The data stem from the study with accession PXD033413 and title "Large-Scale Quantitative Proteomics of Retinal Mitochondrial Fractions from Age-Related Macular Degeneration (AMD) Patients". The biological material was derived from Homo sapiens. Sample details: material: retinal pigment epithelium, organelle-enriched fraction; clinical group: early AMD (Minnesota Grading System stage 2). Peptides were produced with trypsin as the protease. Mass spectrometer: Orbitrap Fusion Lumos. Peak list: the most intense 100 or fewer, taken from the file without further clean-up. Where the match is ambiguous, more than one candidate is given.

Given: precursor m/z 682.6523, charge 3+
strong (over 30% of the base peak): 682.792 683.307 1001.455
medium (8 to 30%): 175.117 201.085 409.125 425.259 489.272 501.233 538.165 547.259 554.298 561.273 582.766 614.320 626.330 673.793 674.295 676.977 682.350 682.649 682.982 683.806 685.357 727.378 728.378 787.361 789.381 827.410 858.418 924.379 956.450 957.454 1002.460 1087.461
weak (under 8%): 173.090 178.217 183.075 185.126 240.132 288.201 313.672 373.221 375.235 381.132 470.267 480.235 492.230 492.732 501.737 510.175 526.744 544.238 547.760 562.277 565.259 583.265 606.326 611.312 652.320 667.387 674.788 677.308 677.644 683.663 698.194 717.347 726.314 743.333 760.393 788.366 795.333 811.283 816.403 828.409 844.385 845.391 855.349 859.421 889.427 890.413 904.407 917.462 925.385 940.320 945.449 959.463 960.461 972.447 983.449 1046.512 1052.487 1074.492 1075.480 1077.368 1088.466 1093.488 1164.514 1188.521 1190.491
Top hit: RPYGSPEGQDTMTHNSLR (almost certain)
Modifications: none
Monoisotopic mass: 2044.9385 Da
Precursor error: -1.7 ppm
Cleavages seen: 12 of 17
Organism: Homo sapiens
Order not shown by the fragments: R1-S5, P6-E7
Fragment matches: 175.117 [y1]; 288.201 [y2]; 313.672 [y5(2+)]; 375.235 [y3]; 480.235 [y8(2+)]; 489.272 [y4]; 544.238 [b10(2+)]; 561.273 [b5]; 562.277 [b5 13C]; 626.330 [y5]; 676.977 [p-17(3+)]; 677.308 [p-17(3+) 13C]; 677.644 [p-17(3+) 13C2]; 682.649 [p(3+)]; 682.982 [p(3+) 13C]; 727.378 [y6]; 728.378 [y6 13C]; 743.333 [y13(2+)]; 787.361 [b7]; 788.366 [b7 13C]; 844.385 [b8]; 845.391 [b8 13C]; 858.418 [y7]; 859.421 [y7 13C]; 959.463 [y8]; 960.461 [y8 13C]; 972.447 [b9]; 1074.492 [y9]; 1087.461 [b10]; 1088.466 [b10 13C]; 1188.521 [b11]
Apparently also in the isolation window: GLVHAAGPGQDSGSQAGSPPTR (3+, m/z 683.00): 470.267 [y4]; 606.326 [b7]; 614.320 [y6]; 685.357 [y7]